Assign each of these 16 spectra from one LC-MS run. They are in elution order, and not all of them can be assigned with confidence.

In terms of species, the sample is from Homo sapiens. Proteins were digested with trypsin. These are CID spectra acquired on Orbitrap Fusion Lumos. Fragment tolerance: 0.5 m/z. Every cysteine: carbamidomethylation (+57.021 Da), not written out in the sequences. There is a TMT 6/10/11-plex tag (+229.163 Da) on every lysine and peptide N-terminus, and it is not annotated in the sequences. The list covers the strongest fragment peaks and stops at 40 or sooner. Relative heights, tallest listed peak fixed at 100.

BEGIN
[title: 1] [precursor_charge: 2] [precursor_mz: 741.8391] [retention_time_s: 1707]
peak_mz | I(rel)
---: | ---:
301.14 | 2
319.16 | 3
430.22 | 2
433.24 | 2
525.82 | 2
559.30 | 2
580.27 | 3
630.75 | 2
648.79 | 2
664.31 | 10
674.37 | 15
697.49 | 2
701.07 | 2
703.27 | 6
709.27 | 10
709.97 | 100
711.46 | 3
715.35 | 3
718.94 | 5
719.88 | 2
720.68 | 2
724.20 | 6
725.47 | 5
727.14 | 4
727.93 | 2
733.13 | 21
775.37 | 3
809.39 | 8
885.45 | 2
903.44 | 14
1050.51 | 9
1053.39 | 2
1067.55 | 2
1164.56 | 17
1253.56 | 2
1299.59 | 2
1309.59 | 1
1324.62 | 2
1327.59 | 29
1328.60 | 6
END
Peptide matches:
- AEEDTQFNYH 99%
Mods: only the fixed ones
Peak annotations: 319.16 = y2 | 430.22 = b2 | 433.24 = y3 | 559.30 = b3 | 580.27 = y4 | 674.37 = b4 | 733.13 = precursor-H2O++ | 775.37 = b5 | 809.39 = y6 | 885.45 = b6-H2O | 903.44 = b6 | 1050.51 = b7 | 1164.56 = b8 | 1299.59 = a9 | 1309.59 = b9-H2O | 1327.59 = b9 | 1328.60 = b9 iso1

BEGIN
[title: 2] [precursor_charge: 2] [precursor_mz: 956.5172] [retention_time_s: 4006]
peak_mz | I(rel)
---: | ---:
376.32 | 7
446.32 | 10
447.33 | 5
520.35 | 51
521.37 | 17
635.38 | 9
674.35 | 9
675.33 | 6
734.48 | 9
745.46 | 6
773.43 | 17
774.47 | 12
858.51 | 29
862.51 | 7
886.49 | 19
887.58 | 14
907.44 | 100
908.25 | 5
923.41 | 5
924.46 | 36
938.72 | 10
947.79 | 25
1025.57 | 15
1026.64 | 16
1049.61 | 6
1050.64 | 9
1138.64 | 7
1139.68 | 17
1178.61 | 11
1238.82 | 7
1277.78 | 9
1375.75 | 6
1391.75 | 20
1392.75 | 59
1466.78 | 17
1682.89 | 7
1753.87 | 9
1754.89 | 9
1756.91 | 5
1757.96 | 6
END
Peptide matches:
- TDNNVIYQVDGSK selected as M+1 80%
- TDNN(+0.98)VIYQVDGSK 10%
- TDN(+0.98)NVIYQVDGSK 5%
Peak annotations for the first candidate: 376.32 = y1 | 446.32 = b2 | 520.35 = y3 | 521.37 = y3 iso1 | 635.38 = y4 | 674.35 = b4 | 734.48 = y5 | 745.46 = a5 | 773.43 = b5 | 858.51 = a6 | 862.51 = y6 | 886.49 = b6 | 947.79 = precursor-NH3++ | 1025.57 = y7 | 1049.61 = b7 | 1138.64 = y8 | 1391.75 = b10

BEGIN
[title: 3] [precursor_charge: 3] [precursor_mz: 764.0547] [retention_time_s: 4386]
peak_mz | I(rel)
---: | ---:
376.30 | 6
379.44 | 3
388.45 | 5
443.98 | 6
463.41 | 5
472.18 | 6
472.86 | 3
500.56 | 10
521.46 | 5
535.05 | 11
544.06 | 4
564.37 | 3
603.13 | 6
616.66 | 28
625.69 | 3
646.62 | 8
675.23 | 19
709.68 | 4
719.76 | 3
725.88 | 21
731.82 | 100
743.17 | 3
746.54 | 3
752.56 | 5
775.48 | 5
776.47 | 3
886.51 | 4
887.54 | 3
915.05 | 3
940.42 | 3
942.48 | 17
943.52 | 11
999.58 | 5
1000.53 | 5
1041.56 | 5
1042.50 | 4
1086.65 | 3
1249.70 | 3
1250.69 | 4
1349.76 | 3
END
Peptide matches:
- SQANGAGALSYVS(+79.97)PNTSK 98%
Mods: phosphorylation on S13
Peak annotations: 376.30 = y1 | 388.45 = y5++ | 463.41 = y2 | 500.56 = b9++ | 521.46 = y7++ | 535.05 = b10-H2O++ | 544.06 = b10++ | 564.37 = y3 | 616.66 = b11-H2O++ | 646.62 = y9++ | 675.23 = b12++ | 731.82 = precursor-H3PO4+++ | 775.48 = y5 | 776.47 = y5 iso1 | 886.51 = b8 | 887.54 = b8 iso1 | 942.48 = y6 | 999.58 = b9 | 1041.56 = y7 | 1042.50 = y7 iso1 | 1086.65 = b10 | 1249.70 = b11

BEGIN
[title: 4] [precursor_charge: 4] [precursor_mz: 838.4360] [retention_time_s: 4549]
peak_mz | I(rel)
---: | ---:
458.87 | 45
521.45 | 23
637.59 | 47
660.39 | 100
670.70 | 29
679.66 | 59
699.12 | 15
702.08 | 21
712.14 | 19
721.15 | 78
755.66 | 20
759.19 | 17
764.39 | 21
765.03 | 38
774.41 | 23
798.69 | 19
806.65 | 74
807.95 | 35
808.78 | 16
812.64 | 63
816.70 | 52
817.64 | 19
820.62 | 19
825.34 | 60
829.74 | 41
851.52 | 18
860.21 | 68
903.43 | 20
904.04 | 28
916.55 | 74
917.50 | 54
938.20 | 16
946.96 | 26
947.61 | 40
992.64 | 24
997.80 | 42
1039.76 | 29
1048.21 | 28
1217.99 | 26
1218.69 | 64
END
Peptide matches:
- IINLDNESQTTSSSNN(+0.98)EKPGEQEK 55%
- IINLDNESQTTSSSN(+0.98)NEKPGEQEK 30%
- another sequence or form 15%
Peak annotations for the first candidate: 458.87 = y6++ | 521.45 = b7++ | 637.59 = y7++ | 699.12 = y15+++ | 702.08 = y8++ | 764.39 = b12-H2O++ | 798.69 = b5 | 807.95 = b13-H2O++ or y18-H2O+++ | 816.70 = y10++ or b13++ | 851.52 = b14-H2O++ | 860.21 = y11++ or b14++ | 903.43 = y12++ | 916.55 = y6 | 938.20 = y13-H2O++ | 946.96 = y13++ | 997.80 = y14++ | 1039.76 = b17++ or y15-NH3++ | 1048.21 = y15++ | 1217.99 = b18++

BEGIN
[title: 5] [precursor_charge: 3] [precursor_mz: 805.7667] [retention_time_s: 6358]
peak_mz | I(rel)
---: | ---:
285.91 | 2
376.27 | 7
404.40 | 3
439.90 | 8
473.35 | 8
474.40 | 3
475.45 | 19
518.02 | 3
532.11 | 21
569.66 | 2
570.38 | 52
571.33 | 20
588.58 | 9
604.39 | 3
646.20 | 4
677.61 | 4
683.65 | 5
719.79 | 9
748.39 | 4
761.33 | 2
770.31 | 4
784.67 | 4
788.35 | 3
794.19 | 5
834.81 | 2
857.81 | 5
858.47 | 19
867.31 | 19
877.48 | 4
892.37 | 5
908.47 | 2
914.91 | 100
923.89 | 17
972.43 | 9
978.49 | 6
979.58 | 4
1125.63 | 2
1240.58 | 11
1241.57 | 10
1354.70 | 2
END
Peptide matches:
- VQAHAAAALIN(+0.98)FTEDCPK 95%
Mods: deamidation on N11
Peak annotations: 376.27 = y1 | 404.40 = b6++ | 439.90 = b7++ | 473.35 = y2 | 474.40 = y2 iso1 | 475.45 = b8++ | 532.11 = b9++ | 588.58 = b10++ | 677.61 = y9++ | 719.79 = b12++ | 748.39 = y4 | 867.31 = y14-H2O++ or y14-NH3++ | 877.48 = y5 | 972.43 = b16++ | 978.49 = y6 | 979.58 = y6 iso1 | 1125.63 = y7 | 1240.58 = y8 | 1241.57 = y8 iso1

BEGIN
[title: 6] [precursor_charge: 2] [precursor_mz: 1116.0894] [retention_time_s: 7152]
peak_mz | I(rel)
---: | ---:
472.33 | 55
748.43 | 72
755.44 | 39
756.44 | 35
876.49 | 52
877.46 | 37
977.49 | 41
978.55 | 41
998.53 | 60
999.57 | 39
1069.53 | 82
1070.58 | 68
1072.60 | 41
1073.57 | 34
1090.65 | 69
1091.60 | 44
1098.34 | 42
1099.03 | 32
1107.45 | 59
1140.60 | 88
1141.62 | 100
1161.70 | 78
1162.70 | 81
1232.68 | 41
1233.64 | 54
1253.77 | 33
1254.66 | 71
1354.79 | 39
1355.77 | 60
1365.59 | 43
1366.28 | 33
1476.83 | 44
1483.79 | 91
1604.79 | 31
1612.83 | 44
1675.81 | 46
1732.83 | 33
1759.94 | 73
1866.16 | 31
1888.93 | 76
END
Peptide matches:
- IEFEQ(+0.98)TLAANEQAGPINR 75%
- IEFEQTLAANEQ(+0.98)AGPINR 10%
- IEFEQTLAAN(+0.98)EQAGPINR 5%
Peak annotations for the first candidate: 472.33 = b2 | 748.43 = b4 | 755.44 = y7 | 998.53 = y9 | 999.57 = y9 iso1 | 1069.53 = y10 | 1070.58 = y10 iso1 | 1107.45 = precursor-H2O++ | 1140.60 = y11 | 1162.70 = b8 | 1233.64 = b9 | 1253.77 = y12 | 1354.79 = y13 | 1476.83 = b11 | 1483.79 = y14 | 1604.79 = b12 | 1612.83 = y15 | 1675.81 = b13 | 1732.83 = b14 | 1759.94 = y16 | 1888.93 = y17

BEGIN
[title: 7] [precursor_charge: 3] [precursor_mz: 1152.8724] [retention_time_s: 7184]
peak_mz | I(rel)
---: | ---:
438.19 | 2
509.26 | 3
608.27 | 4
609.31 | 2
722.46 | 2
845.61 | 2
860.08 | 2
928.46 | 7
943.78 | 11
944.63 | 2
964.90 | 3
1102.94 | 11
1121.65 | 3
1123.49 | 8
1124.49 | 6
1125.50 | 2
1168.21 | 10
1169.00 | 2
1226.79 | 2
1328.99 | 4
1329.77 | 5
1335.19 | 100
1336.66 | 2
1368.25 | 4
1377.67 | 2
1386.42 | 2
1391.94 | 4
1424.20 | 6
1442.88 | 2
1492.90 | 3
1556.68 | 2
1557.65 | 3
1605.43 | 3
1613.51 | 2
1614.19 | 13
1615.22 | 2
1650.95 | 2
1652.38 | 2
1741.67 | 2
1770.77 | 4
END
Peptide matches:
- DEGATGLRPSGTVSCPICMDGYSEIVQN(+0.98)GR 35%
- another sequence or form 65%
Peak annotations: 1123.49 = y10 | 1124.49 = y10 iso1 | 1557.65 = b14

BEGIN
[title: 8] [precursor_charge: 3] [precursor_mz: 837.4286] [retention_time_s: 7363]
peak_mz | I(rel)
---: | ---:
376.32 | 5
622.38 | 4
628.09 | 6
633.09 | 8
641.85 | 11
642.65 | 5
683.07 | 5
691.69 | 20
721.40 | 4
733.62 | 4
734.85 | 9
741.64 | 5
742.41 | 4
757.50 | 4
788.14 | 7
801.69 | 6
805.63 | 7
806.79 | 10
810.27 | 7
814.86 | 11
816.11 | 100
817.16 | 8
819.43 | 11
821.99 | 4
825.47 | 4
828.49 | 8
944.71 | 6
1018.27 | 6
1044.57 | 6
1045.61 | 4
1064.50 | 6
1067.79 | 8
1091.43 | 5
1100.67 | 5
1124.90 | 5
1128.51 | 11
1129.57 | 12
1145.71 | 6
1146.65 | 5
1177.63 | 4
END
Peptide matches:
- VWIESAETHVSCCVM(+15.99)VK selected as M+1 99%
Mods: oxidation on M15
Peak annotations: 376.32 = y1 | 622.38 = y3 | 641.85 = b9++ | 691.69 = b10++ | 721.40 = y4 | 733.62 = y10++ | 734.85 = b11++ | 757.50 = b4 | 814.86 = b12++ | 944.71 = b14++ | 1044.57 = b7 | 1045.61 = b7 iso1 | 1067.79 = b16++ | 1128.51 = y7 | 1145.71 = b8 | 1146.65 = b8 iso1

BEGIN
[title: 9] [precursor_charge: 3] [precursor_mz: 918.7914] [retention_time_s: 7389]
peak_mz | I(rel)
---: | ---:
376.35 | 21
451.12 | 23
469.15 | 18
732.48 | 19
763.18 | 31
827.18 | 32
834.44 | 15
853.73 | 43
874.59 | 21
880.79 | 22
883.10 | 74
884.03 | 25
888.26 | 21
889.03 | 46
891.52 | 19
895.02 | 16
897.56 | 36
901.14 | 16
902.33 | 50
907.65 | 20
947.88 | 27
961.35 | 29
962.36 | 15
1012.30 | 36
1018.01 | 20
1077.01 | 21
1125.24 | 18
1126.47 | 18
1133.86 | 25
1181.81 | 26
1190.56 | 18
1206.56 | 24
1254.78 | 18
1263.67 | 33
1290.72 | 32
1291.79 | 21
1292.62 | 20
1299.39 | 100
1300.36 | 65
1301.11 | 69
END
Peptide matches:
- NCGCLGASPNLEQLQEENLK with a sodium ion in place of a proton (+21.982 Da) (unlocalised) 40%
- another sequence or form 60%
Peak annotations: 376.35 = y1 | 732.48 = y4 | 763.18 = b12++ | 827.18 = b13++ | 834.44 = b5 | 853.73 = y12++ | 874.59 = b14-H2O++ | 891.52 = b6 | 947.88 = b15++ | 961.35 = y15++ | 1012.30 = b16++ | 1018.01 = y16++ | 1126.47 = y18++ | 1133.86 = b18++ | 1206.56 = y19++

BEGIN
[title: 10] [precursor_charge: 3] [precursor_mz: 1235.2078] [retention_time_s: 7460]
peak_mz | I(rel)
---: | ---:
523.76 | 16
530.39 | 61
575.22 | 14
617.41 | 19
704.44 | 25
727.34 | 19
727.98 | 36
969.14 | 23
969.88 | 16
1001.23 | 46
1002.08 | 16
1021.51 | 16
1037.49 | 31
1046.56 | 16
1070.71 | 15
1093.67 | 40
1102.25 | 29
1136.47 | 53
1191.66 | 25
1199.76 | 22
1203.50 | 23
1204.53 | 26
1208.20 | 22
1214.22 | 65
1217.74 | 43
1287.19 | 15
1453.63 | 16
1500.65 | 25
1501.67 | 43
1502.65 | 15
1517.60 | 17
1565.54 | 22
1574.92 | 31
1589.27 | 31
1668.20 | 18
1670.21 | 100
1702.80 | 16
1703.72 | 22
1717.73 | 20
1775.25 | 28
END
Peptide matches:
- TEDSIRDYEDGM(+15.99)EVDTTPTVAGQFEDADVDH selected as M+1 40%
- TEDSIRDYEDGM(+15.99)EVDTTPTVAGQ(+0.98)FEDADVDH 15%
- another sequence or form 45%
Peak annotations for the first candidate: 523.76 = b7++ | 575.22 = b3 | 727.34 = b10++ | 1001.23 = b15++ | 1046.56 = b7 | 1102.25 = b17++ | 1191.66 = b8-H2O | 1203.50 = y11 | 1453.63 = b10 | 1500.65 = y14 | 1565.54 = b26-H2O++ or b26-NH3++ | 1702.80 = y16

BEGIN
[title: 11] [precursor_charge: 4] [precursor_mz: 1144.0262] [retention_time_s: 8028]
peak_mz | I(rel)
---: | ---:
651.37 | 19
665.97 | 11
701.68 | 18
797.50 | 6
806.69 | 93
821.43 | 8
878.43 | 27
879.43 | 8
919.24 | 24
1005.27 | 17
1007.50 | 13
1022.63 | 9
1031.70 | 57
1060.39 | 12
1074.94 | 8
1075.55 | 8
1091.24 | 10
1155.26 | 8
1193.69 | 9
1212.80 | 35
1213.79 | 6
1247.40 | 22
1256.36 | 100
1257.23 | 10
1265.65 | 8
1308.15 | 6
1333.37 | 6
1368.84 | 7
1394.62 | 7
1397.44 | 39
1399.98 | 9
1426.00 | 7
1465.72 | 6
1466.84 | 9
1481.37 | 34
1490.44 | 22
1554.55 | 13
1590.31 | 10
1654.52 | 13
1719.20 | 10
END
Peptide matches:
- TLFCTEVLHAPLPQGDGNEDSPGQGEQAEEEEGGIQM(+15.99)NSR selected as M+1 95%
Mods: oxidation on M37
Peak annotations: 651.37 = y5 | 665.97 = b9++ | 701.68 = b10++ | 806.69 = b12++ | 821.43 = y7 | 878.43 = y8 | 879.43 = y8 iso1 | 919.24 = b14++ | 1005.27 = b16++ | 1007.50 = y9 | 1031.70 = y19++ | 1074.94 = y20++ | 1155.26 = b19++ | 1193.69 = b8 | 1212.80 = b20++ | 1247.40 = b21-H2O++ or y11-H2O | 1256.36 = b21++ | 1265.65 = y11 | 1333.37 = b23++ | 1368.84 = y26++ | 1394.62 = y12 | 1397.44 = b24++ | 1426.00 = b25++ | 1465.72 = y13 | 1481.37 = y28++ | 1490.44 = b26++ | 1554.55 = b27++ | 1654.52 = b29++ | 1719.20 = b30++

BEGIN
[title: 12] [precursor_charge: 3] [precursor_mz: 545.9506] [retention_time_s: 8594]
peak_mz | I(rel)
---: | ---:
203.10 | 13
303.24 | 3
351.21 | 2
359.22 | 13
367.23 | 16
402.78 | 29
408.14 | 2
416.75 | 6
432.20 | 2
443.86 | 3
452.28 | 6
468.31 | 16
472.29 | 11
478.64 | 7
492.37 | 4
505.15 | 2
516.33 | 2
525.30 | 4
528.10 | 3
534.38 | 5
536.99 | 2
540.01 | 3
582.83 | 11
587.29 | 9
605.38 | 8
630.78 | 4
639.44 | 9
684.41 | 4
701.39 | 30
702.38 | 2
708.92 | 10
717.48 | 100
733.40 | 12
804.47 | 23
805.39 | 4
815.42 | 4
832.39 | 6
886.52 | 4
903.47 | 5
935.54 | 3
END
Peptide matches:
- DFLQAMNDIRPS 99%
Mods: only the fixed ones
Peak annotations: 203.10 = y2 | 351.21 = y6++ | 359.22 = y3 | 367.23 = b4++ | 402.78 = b5++ | 416.75 = y7++ | 452.28 = y8++ | 468.31 = b6++ | 472.29 = y4 | 492.37 = b2 | 525.30 = b7++ | 582.83 = b8++ | 587.29 = y5 | 605.38 = b3 | 639.44 = b9++ | 701.39 = y6 | 702.38 = y6 iso1 | 717.48 = b10++ | 733.40 = b4 | 804.47 = b5 | 805.39 = b5 iso1 | 815.42 = y7-NH3 | 832.39 = y7 | 903.47 = y8 | 935.54 = b6

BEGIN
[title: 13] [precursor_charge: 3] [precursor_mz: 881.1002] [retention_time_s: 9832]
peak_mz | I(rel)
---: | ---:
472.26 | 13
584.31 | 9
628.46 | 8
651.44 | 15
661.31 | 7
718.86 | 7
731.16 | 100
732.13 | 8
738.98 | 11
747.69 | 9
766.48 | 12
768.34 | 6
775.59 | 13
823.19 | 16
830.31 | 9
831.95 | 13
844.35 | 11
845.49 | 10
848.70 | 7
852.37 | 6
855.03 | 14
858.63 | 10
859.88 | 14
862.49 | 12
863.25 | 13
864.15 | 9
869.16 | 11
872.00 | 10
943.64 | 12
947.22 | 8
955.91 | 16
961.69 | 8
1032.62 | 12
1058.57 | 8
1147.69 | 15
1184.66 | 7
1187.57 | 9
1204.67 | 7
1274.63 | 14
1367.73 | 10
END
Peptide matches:
- VVTVFSVADGYSENNVFYGHHA 99%
Mods: only the fixed ones
Peak annotations: 584.31 = y5 | 628.46 = b4 | 718.86 = b12-H2O++ | 731.16 = y6 | 732.13 = y6 iso1 | 738.98 = y20+++ or y13-H2O++ | 775.59 = b5 | 830.31 = y7 | 831.95 = y15-H2O++ | 862.49 = b6 | 943.64 = b7-H2O | 947.22 = b16-H2O++ | 955.91 = b16++ | 961.69 = b7 | 1032.62 = b8 | 1058.57 = y9 | 1147.69 = b9 | 1187.57 = y10 | 1204.67 = b10 | 1274.63 = y11 | 1367.73 = b11

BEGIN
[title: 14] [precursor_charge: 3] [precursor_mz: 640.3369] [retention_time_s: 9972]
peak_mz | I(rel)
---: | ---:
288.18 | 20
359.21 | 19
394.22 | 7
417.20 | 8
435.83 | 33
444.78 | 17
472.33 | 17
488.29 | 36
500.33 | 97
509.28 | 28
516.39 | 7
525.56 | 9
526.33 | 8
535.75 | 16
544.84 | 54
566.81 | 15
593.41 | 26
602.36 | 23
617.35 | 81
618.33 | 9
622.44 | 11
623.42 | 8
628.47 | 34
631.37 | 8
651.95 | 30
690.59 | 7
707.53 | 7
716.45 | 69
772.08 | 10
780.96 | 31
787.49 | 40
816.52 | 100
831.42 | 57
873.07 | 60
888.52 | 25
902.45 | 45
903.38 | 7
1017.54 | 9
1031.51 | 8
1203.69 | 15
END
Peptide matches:
- LQ(+0.98)PFATEADVEEALR 95%
Mods: deamidation on Q2
Peak annotations: 288.18 = y2 | 359.21 = y3 | 394.22 = b5++ | 444.78 = b6++ | 472.33 = b2 | 488.29 = y4 | 500.33 = b7-H2O++ | 509.28 = b7++ | 516.39 = y9++ | 535.75 = b8-H2O++ | 544.84 = b8++ | 566.81 = y10++ | 593.41 = b9-H2O++ or y11-H2O++ | 602.36 = y11++ or b9++ | 617.35 = y5 | 618.33 = y5 iso1 | 651.95 = b10++ | 707.53 = b11-H2O++ | 716.45 = y6 or b4 | 772.08 = b12-H2O++ | 780.96 = b12++ | 787.49 = b5 | 816.52 = b13++ | 831.42 = y7 | 873.07 = b14++ | 888.52 = b6 | 902.45 = y8 | 903.38 = y8 iso1 | 1017.54 = b7 | 1031.51 = y9 | 1203.69 = y11 or b9

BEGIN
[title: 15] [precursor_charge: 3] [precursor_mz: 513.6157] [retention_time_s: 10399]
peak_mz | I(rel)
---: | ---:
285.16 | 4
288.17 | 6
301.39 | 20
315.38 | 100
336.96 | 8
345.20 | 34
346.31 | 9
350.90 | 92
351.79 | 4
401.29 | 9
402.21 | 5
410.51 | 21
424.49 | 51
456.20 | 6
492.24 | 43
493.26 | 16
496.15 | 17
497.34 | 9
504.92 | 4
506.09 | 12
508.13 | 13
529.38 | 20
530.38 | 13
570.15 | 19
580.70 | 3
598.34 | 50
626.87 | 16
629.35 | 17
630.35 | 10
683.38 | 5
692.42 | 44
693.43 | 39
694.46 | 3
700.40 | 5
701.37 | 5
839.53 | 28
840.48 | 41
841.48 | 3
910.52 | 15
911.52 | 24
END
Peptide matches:
- N(+0.98)FHAFYQLLR 98%
Mods: deamidation on N1
Peak annotations: 288.17 = y2 | 315.38 = b3++ | 345.20 = b1 | 350.90 = b4++ | 401.29 = y3 | 424.49 = b5++ | 492.24 = b2 | 493.26 = b2 iso1 | 506.09 = b6++ | 529.38 = y4 | 570.15 = b7++ | 629.35 = b3 | 692.42 = y5 | 700.40 = b4 | 839.53 = y6 | 910.52 = y7

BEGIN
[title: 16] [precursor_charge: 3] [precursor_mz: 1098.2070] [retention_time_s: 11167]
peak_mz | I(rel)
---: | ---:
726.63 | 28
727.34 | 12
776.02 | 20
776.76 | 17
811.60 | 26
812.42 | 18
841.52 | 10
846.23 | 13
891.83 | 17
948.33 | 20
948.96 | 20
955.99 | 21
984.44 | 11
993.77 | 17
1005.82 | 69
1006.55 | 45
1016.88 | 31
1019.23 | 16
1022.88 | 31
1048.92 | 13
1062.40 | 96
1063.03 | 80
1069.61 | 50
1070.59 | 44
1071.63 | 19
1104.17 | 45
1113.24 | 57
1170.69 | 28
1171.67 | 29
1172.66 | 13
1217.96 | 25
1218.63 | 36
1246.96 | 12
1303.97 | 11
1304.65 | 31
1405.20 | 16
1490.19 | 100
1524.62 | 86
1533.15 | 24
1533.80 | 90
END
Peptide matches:
- QISHTEMEHEVACLDITPLGDSNGLSPL 90%
Mods: only the fixed ones
Peak annotations: 726.63 = b10++ | 776.02 = b11++ | 811.60 = b12++ | 841.52 = y9-H2O | 891.83 = b13++ | 948.33 = b14++ | 1005.82 = b15++ | 1062.40 = b16++ | 1069.61 = y11 | 1170.69 = y12 | 1217.96 = b19++ | 1303.97 = b21++ | 1304.65 = b9-H2O | 1533.15 = b26++